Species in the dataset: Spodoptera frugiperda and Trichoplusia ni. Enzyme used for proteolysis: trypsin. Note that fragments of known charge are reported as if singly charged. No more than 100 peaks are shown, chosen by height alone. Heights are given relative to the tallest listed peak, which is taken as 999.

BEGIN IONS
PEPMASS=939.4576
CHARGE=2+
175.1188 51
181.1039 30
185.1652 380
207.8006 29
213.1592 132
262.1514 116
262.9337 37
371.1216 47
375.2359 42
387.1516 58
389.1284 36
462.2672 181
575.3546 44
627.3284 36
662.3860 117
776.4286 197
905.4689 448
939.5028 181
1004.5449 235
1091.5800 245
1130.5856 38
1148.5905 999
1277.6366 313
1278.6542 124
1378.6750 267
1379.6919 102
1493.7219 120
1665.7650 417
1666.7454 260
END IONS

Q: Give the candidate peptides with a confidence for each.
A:
  LVGDDTEGSVENSLSISR, 99%

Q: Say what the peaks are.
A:
- 175.12: y1
- 185.17: a2
- 213.16: b2
- 262.15: y2
- 375.24: y3
- 387.15: internal VGDD
- 389.13: internal GDDT
- 462.27: y4
- 575.35: y5
- 662.39: y6
- 776.43: y7
- 905.47: y8
- 1004.54: y9
- 1091.58: y10
- 1130.59: y11-H2O
- 1148.59: y11
- 1277.64: y12
- 1378.68: y13
- 1493.72: y14
- 1665.77: y16